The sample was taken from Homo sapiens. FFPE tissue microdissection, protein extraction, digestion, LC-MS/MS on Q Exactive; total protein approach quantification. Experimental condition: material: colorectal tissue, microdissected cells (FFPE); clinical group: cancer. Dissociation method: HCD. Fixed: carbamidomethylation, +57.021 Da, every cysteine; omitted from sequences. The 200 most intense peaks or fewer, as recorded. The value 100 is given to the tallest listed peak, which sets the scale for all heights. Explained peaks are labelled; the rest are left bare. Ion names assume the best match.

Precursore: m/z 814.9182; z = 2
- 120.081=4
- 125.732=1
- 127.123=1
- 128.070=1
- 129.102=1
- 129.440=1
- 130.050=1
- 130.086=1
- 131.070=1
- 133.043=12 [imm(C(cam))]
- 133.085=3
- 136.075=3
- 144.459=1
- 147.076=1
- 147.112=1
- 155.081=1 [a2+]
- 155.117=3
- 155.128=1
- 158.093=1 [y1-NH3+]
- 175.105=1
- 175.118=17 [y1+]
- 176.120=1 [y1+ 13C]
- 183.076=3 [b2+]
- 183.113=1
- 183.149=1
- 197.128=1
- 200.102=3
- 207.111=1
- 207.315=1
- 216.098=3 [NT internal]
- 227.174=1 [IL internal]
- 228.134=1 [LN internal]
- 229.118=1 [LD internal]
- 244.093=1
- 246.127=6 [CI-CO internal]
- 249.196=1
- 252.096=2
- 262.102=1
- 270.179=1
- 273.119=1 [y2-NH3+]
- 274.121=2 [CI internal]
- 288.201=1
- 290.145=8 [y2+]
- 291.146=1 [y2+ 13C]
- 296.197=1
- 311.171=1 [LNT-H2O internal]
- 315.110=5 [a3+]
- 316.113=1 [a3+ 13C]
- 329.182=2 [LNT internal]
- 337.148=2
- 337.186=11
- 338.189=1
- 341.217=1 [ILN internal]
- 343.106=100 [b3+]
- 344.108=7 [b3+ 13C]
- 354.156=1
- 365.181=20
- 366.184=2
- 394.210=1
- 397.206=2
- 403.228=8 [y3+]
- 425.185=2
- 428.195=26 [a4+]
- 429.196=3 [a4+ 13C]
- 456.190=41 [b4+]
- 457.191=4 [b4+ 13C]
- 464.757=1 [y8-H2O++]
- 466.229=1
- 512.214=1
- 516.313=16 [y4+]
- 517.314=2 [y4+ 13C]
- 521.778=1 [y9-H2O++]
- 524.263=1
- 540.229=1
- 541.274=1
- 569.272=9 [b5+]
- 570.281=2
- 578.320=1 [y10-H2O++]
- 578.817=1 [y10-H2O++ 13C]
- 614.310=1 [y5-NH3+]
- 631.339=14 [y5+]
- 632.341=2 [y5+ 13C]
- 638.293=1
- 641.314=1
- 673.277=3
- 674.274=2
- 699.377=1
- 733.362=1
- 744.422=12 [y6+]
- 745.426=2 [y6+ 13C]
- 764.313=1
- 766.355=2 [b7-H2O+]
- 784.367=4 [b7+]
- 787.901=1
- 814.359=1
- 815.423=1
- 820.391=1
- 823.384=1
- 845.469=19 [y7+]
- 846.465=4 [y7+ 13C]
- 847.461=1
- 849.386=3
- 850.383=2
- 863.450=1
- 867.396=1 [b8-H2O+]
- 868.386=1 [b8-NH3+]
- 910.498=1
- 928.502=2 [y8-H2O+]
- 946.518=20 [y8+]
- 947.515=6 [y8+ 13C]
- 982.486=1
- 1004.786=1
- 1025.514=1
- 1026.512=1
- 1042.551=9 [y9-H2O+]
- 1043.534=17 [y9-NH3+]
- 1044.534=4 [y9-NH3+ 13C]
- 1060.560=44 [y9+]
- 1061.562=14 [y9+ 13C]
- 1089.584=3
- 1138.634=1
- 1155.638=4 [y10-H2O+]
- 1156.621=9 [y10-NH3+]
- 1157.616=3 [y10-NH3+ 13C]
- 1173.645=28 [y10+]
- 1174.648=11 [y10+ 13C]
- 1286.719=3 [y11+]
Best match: [-17.0265]-QACILNTTLDLLDR
Assignment confidence: 99%
Not ruled out: -
Mods: cyclisation to pyroglutamate on the N-terminus; Calculated mass: 1627.8240 Da; Precursor mass error: -1.3 ppm; Share of listed intensity explained: 83%; From protein: Isochorismatase domain-containing protein 2 (ISOC2, Q96AB3); Location: 112-125; Neutral mass: 1627.822 Da